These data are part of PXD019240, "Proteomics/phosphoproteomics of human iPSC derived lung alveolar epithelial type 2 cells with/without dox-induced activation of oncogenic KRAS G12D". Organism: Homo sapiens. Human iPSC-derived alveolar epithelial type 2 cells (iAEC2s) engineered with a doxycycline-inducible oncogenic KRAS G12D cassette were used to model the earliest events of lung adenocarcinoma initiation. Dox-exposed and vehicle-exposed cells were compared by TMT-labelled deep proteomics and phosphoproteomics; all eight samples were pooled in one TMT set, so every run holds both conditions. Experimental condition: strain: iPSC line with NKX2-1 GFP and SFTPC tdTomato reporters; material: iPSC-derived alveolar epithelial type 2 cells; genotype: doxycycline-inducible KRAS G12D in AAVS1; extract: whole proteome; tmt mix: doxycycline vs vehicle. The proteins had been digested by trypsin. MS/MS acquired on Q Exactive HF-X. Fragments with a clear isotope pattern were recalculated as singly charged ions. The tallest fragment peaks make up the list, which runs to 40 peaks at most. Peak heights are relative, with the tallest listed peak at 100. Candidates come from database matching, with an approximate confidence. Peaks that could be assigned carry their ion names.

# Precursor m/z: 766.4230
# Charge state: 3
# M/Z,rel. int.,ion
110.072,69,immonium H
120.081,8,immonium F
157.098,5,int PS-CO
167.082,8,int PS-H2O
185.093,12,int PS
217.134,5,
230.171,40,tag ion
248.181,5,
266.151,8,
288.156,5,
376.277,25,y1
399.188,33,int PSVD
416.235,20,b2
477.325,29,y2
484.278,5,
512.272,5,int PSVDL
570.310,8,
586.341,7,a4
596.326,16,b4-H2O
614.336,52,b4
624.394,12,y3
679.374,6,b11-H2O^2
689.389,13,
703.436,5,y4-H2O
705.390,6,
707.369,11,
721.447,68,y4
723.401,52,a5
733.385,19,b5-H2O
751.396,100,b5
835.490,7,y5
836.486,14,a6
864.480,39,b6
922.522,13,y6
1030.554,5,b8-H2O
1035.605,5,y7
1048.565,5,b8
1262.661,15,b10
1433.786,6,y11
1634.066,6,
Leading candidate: [+229.1629]-DAPTHLPSVDLSNPFTK[+229.1629]
Reliability: 0.99
PTMs: a TMT 6/10/11-plex tag on the N-terminus and a TMT 6/10/11-plex tag on K17
Molecular formula: C98[13C]8H167N23[15N]2O31
Mass error: +0.1 ppm
Source protein: Regulation of nuclear pre-mRNA domain-containing protein 2 (RPRD2, Q5VT52)
Stretches of unproven order: D1-A2, P3-T4, P7-S8, V9-D10